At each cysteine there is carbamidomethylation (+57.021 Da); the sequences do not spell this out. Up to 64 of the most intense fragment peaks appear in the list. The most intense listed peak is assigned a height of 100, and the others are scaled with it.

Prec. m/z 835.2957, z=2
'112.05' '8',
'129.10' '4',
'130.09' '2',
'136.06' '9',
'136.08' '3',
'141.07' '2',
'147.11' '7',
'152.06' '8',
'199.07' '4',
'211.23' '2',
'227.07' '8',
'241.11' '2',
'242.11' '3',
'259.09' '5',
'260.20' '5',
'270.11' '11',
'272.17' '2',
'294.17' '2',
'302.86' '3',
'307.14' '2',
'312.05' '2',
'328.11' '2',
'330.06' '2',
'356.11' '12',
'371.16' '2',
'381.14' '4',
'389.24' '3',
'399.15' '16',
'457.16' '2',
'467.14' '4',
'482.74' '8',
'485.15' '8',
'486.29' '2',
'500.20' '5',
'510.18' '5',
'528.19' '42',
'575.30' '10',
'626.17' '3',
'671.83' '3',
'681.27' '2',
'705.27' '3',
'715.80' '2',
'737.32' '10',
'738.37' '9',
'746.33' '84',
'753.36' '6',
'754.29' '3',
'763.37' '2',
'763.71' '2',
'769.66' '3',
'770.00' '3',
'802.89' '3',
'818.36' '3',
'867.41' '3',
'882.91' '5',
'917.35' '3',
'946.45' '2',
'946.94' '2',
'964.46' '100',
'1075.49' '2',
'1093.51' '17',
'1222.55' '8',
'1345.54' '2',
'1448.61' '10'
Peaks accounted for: 147.11 -> y1 +K | 260.20 -> y2 +I | 389.24 -> y3 +E | 575.30 -> y5 +GE | 626.17 -> b5 | 129.10 -> y1-18 | 130.09 -> y1-17 | 141.07 -> b2-98 | 270.11 -> b3-98 | 399.15 -> b4-98 | 528.19 -> b5-98 | 754.29 -> b7-98 | 136.08 -> Y immonium
Plausible peptides: {"AS[+79.9663]EEEPEY[+79.9663]GEEIK": "90%"}
Molecular formula: C64H98N14O34P2; Precursor mass error: -4.6 ppm; Intensity explained: 22%; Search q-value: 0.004; From protein: Secretogranin-1 (CHGB, P05060)

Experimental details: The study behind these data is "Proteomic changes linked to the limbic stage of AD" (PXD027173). Sample origin: Homo sapiens. Experimental condition: material: brain tissue, entorhinal cortex; clinical group: Alzheimer's disease (Braak stage III-IV); extract: Fe(III)-IMAC phosphopeptide enrichment. Enzyme: trypsin. MS instrument: Q Exactive HF | fragmentation: HCD.